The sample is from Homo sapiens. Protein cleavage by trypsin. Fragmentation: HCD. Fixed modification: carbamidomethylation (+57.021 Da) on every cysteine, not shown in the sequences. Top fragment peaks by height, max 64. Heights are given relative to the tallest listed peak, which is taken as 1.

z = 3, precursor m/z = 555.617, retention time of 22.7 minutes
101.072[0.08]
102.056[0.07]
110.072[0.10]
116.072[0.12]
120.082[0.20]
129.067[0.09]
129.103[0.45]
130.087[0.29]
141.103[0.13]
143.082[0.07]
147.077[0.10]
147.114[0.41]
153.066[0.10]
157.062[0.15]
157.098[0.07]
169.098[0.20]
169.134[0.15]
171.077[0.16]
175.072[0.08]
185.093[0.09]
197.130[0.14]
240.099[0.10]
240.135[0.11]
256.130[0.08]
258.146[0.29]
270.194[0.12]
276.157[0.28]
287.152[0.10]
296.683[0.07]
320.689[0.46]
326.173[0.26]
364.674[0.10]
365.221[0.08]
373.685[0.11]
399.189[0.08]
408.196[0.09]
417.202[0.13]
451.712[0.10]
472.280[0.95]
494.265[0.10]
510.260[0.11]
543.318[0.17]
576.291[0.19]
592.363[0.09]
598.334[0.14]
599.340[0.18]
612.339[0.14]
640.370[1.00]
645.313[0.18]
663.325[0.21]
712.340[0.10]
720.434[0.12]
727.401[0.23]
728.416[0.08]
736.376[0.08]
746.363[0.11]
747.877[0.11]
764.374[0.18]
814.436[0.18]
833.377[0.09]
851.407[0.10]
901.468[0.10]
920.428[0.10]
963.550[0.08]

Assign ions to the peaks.
imm Q = 101.072, imm E = 102.056, imm F = 120.082, y1-H2O = 129.103, y1-NH3 = 130.087, int(PA-CO) = 141.103, int(SS-CO) = 147.077, y1 = 147.114, int(SS-H2O) = 157.062, int(SP-CO) = 157.098, int(PA) = 169.098, int(PV-CO) = 169.134, int(SS) = 175.072, int(SP) = 185.093, int(PV) = 197.130, int(SPA) = 256.130, y2-H2O = 258.146, y2 = 276.157, b2-NH3 = 287.152, y6++ = 320.689, int(PVE) = 326.173, int(PAPV) = 365.221, b7-H2O++ = 373.685, b8-H2O++ = 417.202, y4 = 472.280, int(PAPVE) = 494.265, y5 = 543.318, b5 = 576.291, y6 = 640.370, b6-H2O = 645.313, b6 = 663.325, y7 = 727.401, a7 = 736.376, b7-H2O = 746.363, b7 = 764.374, y8 = 814.436, b8 = 851.407, y9 = 901.468, b9-H2O = 920.428

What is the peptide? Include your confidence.
FRQGSSTSSSPAPVEK
Confidence: 0.99

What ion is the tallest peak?
The ion at m/z 640.370 is y6, corresponding to the last 6 residues (PAPVEK), charge 1+.